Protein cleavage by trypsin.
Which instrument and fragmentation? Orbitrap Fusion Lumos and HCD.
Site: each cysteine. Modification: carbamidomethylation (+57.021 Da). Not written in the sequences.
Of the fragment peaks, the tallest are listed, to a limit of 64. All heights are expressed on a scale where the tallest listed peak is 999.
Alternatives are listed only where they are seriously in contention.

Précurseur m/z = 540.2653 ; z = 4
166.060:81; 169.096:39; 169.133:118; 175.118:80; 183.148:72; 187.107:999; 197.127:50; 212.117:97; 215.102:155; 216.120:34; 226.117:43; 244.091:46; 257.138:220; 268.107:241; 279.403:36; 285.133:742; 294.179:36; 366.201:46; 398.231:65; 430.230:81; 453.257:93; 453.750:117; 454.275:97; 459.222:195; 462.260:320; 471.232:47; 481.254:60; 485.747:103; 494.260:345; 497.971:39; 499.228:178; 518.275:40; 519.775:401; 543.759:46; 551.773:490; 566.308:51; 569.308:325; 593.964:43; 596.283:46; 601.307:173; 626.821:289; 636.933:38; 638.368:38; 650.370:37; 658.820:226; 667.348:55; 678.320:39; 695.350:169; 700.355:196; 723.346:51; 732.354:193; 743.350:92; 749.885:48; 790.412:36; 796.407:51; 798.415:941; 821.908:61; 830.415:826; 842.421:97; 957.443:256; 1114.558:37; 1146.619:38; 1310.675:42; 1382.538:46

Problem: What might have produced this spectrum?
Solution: DVFHPVFDVDQQGRPVM(ox)R
Probability: 0.99
Also possible: n/a

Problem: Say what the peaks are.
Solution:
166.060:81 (?); 169.096:39 (?); 169.133:118 (PV-CO internal); 175.118:80 (y1); 183.148:72 (?); 187.107:999 (a2); 197.127:50 (PV internal); 212.117:97 (?); 215.102:155 (b2); 216.120:34 (?); 226.117:43 (?); 244.091:46 (DQ internal); 257.138:220 (FH-CO internal); 268.107:241 (?); 279.403:36 (?); 285.133:742 (FH internal); 294.179:36 (?); 366.201:46 (y6^2); 398.231:65 (y7-CH4SO^2); 430.230:81 (y7^2); 453.257:93 (?); 453.750:117 (?); 454.275:97 (y4-CH4SO); 459.222:195 (PVFD internal); 462.260:320 (y8-CH4SO^2); 471.232:47 (a4); 481.254:60 (VFHP internal); 485.747:103 (y8-NH3^2); 494.260:345 (y8^2); 497.971:39 (?); 499.228:178 (b4); 518.275:40 (y4); 519.775:401 (y9-CH4SO^2); 543.759:46 (?); 551.773:490 (y9^2); 566.308:51 (?); 569.308:325 (y10-CH4SO^2); 593.964:43 (?); 596.283:46 (b5); 601.307:173 (y10^2); 626.821:289 (y11-CH4SO^2); 636.933:38 (?); 638.368:38 (?); 650.370:37 (?); 658.820:226 (y11^2); 667.348:55 (?); 678.320:39 (?); 695.350:169 (b6); 700.355:196 (y12-CH4SO^2); 723.346:51 (y12-H2O^2); 732.354:193 (y12^2); 743.350:92 (?); 749.885:48 (?); 790.412:36 (?); 796.407:51 (?); 798.415:941 (y14-CH4SO^2); 821.908:61 (y14-NH3^2); 830.415:826 (y14^2); 842.421:97 (b7); 957.443:256 (b8); 1114.558:37 (?); 1146.619:38 (?); 1310.675:42 (?); 1382.538:46 (?)

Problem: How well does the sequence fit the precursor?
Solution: The theoretical value, m/z 540.2679, yields a relative error of -4.8 ppm.

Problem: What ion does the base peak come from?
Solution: m/z 187.107: a2, the first 2 residues (DV), charge 1+, minus CO.

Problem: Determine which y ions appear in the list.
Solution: y1, y4, y6, y7, y8, y9, y10, y11, y12 and y14.